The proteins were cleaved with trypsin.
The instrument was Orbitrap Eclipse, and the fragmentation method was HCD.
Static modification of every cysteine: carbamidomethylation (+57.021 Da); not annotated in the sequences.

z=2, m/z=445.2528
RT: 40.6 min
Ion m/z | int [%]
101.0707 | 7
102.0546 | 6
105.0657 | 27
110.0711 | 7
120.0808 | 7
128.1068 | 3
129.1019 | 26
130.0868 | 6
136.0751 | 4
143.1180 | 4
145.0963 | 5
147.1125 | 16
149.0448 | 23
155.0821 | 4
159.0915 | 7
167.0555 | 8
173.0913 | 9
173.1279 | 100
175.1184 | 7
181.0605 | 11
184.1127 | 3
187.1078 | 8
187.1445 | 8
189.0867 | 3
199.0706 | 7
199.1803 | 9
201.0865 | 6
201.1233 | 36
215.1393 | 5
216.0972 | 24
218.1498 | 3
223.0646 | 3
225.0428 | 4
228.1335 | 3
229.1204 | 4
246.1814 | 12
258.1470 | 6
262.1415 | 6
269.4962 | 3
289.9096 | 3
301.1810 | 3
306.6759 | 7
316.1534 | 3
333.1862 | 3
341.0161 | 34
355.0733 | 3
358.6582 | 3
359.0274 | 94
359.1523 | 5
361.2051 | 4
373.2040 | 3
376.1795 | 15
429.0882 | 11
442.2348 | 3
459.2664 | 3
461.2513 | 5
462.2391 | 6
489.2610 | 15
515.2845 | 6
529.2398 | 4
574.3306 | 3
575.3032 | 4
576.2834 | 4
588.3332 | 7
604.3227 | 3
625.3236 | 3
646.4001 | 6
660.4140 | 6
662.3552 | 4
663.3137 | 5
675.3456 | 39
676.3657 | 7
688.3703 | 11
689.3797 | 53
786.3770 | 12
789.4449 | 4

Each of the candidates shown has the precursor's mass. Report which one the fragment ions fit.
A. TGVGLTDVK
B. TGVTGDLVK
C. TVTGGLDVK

Option C. Matched fragment ions of the b and y series: 4 for A, 3 for B and 6 for C.

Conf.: almost certain
Peaks accounted for: 147.1125 (y_1+ +K); 246.1814 (y_2+ +V); 361.2051 (y_3+ +D); 588.3332 (y_6+ +GGL); 689.3797 (y_7+ +T); 201.1233 (b_2+ +TV); 129.1019 (y_1-H2O+); 130.0868 (y_1-NH3+); 173.1279 (a_2+); 216.0972 (int(TGG)); 228.1335 (int(GGL))